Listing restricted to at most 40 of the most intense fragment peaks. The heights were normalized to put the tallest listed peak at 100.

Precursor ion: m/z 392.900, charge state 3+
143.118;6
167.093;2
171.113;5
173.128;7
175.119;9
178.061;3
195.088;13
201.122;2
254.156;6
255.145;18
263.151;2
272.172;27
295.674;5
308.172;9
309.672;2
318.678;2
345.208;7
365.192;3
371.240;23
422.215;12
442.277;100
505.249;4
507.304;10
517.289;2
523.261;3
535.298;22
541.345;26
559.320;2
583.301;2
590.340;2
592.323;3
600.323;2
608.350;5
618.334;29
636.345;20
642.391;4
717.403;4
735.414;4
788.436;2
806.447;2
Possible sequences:
#1 GHLGGLTVAVPR 99%
PTMs: none
Monoisotopic mass: 1175.6775 Da
Matched intensity: 90%
Bond coverage: 10 of 11
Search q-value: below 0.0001
Species: Ferrimicrobium acidiphilum
Neutral mass: 1175.678 Da
Assignments: {"int. LG-CO": 143.118, "a2": 167.093, "int. LG": 171.113, "int. TV-CO": 173.128, "y1": 175.119, "b2": 195.088, "int. TV": 201.122, "y2-NH3": 255.145, "y2": 272.172, "b3": 308.172, "b7-H2O^2+": 309.672, "b7^2+": 318.678, "b4": 365.192, "y3": 371.240, "b5": 422.215, "y4": 442.277, "a6": 507.304, "b6-H2O": 517.289, "b6": 535.298, "y5": 541.345, "a7": 608.350, "b7-H2O": 618.334, "b7": 636.345, "y6": 642.391, "b8-H2O": 717.403, "b8": 735.414, "b9-H2O": 788.436, "b9": 806.447}

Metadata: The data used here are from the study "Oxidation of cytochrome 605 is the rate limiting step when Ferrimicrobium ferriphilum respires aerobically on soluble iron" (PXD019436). Sampled organism(s): Ferrimicrobium acidiphilum DSM 19497. Experimental condition: strain: DSM 19497; material: cells. The protease used was trypsin. Spectra were acquired by HCD fragmentation; the instrument was Orbitrap Fusion.